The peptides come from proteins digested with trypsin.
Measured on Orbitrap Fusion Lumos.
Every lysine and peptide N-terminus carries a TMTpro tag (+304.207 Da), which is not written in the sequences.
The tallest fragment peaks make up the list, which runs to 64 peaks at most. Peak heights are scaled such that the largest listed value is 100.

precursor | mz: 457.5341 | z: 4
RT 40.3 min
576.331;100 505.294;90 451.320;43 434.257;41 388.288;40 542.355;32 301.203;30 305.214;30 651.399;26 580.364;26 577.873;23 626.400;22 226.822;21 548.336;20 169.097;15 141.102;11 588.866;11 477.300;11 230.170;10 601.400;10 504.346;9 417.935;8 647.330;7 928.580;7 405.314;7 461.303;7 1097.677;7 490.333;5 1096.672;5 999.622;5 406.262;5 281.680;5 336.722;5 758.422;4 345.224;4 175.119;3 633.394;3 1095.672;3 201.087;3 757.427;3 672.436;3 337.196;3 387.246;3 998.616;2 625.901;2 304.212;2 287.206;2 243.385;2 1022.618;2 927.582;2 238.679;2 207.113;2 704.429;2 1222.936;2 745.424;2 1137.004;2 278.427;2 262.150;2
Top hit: EAAPAKAEK (0.99)
Modified residues: only the fixed ones; Formula: C63[13C]21H142N14[15N]6O23; Calculated mass: 1826.1083 Da; Precursor mass error: -0.6 ppm; Share of listed intensity explained: 73%; Bonds covered: 8 of 8; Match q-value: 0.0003
Assignments: {"141.102": "int(AP-CO)", "169.097": "int(AP)", "201.087": "int(AE)", "281.680": "y2-H2O 2+", "305.214": "cleaved tag", "406.262": "a1", "417.935": "y6 3+", "434.257": "b1", "451.320": "y1", "477.300": "a2", "504.346": "int(AK)", "505.294": "b2", "542.355": "y4 2+", "548.336": "a3", "576.331": "b3", "577.873": "y5 2+", "580.364": "y2", "588.866": "b6 2+", "601.400": "int(PAK)", "626.400": "y6 2+", "633.394": "y3-H2O", "651.399": "y3", "672.436": "int(APAK)", "704.429": "int(AKAE)"}